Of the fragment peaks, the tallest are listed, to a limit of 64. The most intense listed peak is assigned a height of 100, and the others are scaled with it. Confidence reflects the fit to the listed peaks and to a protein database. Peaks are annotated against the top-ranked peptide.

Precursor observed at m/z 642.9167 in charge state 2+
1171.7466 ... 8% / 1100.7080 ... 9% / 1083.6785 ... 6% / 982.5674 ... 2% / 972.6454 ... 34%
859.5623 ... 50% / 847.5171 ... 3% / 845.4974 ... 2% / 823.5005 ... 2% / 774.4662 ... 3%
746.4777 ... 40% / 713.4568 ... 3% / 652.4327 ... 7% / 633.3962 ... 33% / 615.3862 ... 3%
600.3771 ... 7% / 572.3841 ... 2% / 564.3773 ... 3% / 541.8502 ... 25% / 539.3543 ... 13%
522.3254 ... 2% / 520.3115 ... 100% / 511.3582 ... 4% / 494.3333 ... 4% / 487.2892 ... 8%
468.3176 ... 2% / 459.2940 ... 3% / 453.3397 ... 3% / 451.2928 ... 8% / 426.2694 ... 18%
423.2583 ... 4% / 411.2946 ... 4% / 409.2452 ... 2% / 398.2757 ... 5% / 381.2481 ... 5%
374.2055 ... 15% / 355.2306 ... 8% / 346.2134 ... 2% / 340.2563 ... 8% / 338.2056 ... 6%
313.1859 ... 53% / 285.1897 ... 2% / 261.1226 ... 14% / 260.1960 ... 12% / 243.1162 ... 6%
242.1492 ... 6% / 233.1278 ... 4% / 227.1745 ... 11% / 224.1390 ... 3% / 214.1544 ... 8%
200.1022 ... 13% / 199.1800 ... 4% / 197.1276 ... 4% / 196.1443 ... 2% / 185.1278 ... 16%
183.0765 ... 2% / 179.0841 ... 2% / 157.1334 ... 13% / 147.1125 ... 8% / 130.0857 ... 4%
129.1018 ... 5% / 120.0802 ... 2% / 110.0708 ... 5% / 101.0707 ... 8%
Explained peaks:
y1+ 147.1125
y2+ 260.1960
y3+ 423.2583
y4+ 520.3115
y5+ 633.3962
y6+ 746.4777
y7+ 859.5623
y8+ 972.6454
y9+ 1100.7080
y10+ 1171.7466
b2+ 185.1278
b3+ 313.1859
b4+ 426.2694
b5+ 539.3543
b6+ 652.4327
y1-H2O+ 129.1018
y1-NH3+ 130.0857
y9-NH3+ 1083.6785
b4-NH3+ 409.2452
b5-NH3+ 522.3254
a2+ 157.1334
a3+ 285.1897
a4+ 398.2757
a5+ 511.3582
int(LL-CO) 199.1800
int(AQ) 200.1022
int(QL-CO) 214.1544
int(LL) 227.1745
int(PY-CO) 233.1278
int(QL) 242.1492
int(PY) 261.1226
int(LLL) 340.2563
int(QLL) 355.2306
int(LPY) 374.2055
int(LLLL) 453.3397
int(QLLL) 468.3176
int(LLPY) 487.2892
Q immonium 101.0707
Matches:
* IAQLLLLPYIK: 0.99
Mods: none
Elemental formula: C64H109N13O14
Error: -2.2 ppm
Bond coverage: 10 of 10
Neutral mass: 1283.819 Da
Stretches of unproven order: none

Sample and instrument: Which fragmentation method? HCD. Origin: chemical peptide synthesis.